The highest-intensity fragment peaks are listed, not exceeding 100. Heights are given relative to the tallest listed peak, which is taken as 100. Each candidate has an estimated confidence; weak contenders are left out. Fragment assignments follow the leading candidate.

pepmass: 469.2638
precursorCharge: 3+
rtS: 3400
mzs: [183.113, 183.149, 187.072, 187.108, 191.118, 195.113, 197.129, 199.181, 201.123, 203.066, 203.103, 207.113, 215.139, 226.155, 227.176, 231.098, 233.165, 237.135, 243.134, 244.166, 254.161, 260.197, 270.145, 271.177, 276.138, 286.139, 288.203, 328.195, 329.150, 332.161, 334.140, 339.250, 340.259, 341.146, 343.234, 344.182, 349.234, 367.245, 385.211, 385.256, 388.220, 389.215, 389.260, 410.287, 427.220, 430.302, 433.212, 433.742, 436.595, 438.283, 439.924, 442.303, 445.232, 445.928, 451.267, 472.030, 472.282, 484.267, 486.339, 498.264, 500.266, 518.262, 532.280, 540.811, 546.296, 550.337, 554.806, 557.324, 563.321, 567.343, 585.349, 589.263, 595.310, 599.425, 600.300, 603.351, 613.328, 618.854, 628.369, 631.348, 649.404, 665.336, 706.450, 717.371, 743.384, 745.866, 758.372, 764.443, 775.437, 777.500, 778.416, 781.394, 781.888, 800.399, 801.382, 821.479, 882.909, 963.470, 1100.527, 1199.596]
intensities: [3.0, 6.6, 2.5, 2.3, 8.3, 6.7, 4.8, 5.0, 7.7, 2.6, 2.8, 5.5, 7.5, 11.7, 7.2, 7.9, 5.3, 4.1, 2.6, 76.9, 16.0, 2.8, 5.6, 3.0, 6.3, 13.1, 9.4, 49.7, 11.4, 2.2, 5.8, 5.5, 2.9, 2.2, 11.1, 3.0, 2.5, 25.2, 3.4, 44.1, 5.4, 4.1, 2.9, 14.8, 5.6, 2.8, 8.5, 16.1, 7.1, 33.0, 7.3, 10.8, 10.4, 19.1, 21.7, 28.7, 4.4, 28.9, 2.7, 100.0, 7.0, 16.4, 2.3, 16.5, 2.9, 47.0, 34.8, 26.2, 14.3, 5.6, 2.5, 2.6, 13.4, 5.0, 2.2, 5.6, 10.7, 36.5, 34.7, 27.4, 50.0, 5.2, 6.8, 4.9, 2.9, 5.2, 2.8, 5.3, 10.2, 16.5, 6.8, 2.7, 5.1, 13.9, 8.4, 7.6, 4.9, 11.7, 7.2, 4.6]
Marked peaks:
- y(2), 244.17
- y(3), 343.23
- y(4), 442.30
- y(5), 557.32
- y(6), 628.37
- y(7), 775.44
- y(7)++, 388.22
- b(2), 276.14
- b(3), 389.22
- b(3)++, 195.11
- b(4), 518.26
- b(5), 631.35
- b(6), 778.42
- b(9)++, 532.28
- y(2)-H2O, 226.16
- b(5)-H2O, 613.33
- a(5), 603.35
- int(ADV), 286.14
- int(FAD), 334.14
- int(FADV), 433.21
Possible sequences:
#1 M(+15.99)KIELFADVVPK [99%]
Chemical formula: C65H108N14O18S
Theoretical neutral mass: 1404.7687 Da
Mass error: +0.6 ppm
Matched intensity: 24%
Species: Homo sapiens
Neutral mass: 1404.770 Da

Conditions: Organism of origin: Homo sapiens. The proteins underwent trypsin digestion. For these measurements the instrument was Q Exactive and fragmentation was done by HCD.